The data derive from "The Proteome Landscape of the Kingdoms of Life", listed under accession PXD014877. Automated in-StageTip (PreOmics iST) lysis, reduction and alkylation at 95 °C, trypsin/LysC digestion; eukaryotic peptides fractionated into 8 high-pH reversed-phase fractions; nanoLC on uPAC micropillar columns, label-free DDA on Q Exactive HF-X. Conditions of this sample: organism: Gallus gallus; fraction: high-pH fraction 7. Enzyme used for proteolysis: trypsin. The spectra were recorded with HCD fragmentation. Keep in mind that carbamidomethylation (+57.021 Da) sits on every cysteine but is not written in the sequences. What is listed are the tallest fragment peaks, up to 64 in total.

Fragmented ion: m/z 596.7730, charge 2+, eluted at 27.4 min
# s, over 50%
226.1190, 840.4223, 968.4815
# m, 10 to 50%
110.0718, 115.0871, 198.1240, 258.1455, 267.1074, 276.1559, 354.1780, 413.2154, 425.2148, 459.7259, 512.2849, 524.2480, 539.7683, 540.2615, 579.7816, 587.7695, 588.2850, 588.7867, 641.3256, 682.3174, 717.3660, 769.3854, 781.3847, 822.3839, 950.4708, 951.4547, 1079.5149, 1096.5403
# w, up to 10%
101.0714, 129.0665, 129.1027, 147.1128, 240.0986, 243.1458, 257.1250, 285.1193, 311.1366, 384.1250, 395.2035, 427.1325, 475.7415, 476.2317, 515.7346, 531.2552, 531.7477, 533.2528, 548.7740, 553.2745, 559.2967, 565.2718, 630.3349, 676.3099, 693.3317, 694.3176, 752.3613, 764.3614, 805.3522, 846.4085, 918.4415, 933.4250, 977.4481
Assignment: QSMESAGQAAGR
Conf.: good
Modified residues: none; Calculated monoisotopic mass: 1191.5302 Da; Mass error: +1.0 ppm; Cleavages seen: 5 of 11; Protein: Kinesin family member 13B (KIF13B, A0A8V0YGI0); Species: Gallus gallus; Residues the ladder does not order: Q1-S2, G7-R12
Fragment annotation: 559.2967 = y6; 630.3349 = y7 +A; 717.3660 = y8 +S; 846.4085 = y9 +E; 977.4481 = y10 +M; 101.0714 = a1; 587.7695 = parent-H2O^2